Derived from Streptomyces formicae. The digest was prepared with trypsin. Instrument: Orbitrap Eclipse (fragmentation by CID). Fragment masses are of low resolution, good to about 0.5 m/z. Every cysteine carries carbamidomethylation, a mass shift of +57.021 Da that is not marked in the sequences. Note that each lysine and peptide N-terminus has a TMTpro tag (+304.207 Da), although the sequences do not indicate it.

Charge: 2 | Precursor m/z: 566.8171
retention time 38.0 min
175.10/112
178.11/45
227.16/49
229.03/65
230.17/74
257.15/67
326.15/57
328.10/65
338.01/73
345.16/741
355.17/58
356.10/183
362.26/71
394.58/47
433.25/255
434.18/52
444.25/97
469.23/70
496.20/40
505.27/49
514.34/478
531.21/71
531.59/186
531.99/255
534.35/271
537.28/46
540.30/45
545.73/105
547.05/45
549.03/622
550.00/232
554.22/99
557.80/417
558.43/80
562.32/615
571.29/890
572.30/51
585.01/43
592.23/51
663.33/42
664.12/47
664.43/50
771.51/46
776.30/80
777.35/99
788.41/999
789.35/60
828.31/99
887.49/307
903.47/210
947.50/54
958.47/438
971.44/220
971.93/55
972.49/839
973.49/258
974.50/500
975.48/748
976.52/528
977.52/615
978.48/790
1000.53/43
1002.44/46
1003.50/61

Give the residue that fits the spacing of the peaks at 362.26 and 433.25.
Difference 70.99, in line with alanine (A) (residue mass 71.04).

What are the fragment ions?
175.10 -> y1 | 345.16 -> y3 | 571.29 -> y5 | 362.26 -> b1 | 433.25 -> b2 | 562.32 -> b3 | 788.41 -> b5 | 887.49 -> b6 | 958.47 -> b7 | 328.10 -> y3-NH3 | 554.22 -> y5-NH3 | 534.35 -> a3 | 557.80 -> precursor-H2O(2+) | 434.18 -> b2 iso1 | 572.30 -> y5 iso1 | 789.35 -> b5 iso1

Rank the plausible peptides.
GAEPEVAR (almost certain)

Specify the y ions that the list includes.
y1, y3 and y5.

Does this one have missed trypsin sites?
The peptide contains none.